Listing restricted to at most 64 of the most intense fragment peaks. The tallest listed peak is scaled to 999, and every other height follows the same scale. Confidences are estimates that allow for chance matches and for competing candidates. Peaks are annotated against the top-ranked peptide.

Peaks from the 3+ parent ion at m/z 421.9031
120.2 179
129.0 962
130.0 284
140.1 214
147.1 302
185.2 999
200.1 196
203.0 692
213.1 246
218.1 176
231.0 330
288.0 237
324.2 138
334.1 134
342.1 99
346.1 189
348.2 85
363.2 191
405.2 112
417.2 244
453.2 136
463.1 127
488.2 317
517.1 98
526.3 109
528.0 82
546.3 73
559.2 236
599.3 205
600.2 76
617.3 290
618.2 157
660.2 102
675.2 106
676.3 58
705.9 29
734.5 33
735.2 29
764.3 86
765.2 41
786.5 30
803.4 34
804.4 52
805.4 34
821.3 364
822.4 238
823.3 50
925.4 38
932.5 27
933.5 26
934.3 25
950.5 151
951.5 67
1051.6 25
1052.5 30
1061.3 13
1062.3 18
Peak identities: 129.0 y1-H2O | 147.1 y1 | 185.2 a2 | 200.1 y2-H2O | 213.1 b2 | 218.1 y2 | 324.2 b6^2+ | 346.1 y3 | 417.2 y4 | 488.2 y5 | 526.3 y10^2+ | 559.2 b11^2+ | 599.3 y6-H2O | 617.3 y6 | 618.2 y6 isotope | 764.3 y7 | 765.2 y7 isotope | 803.4 y8-H2O | 804.4 y8-NH3 | 805.4 y8-NH3 isotope | 821.3 y8 | 822.4 y8 isotope | 932.5 y9-H2O | 950.5 y9 | 951.5 y9 isotope | 1051.6 y10
Best candidate: IVTEGFEAAKAK, probability 0.99
Modifications: none
Cleavages seen: 10 of 11
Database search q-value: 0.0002
From protein: T-complex protein 1 subunit zeta (cct6a.L, A0A1L8HG76)
Location: 118-129

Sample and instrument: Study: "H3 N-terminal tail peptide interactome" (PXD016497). The biological material was derived from Xenopus laevis. enzyme=trypsin. The spectra come from Orbitrap Fusion, and fragmentation was by HCD. Fragment tolerance: 0.5 m/z.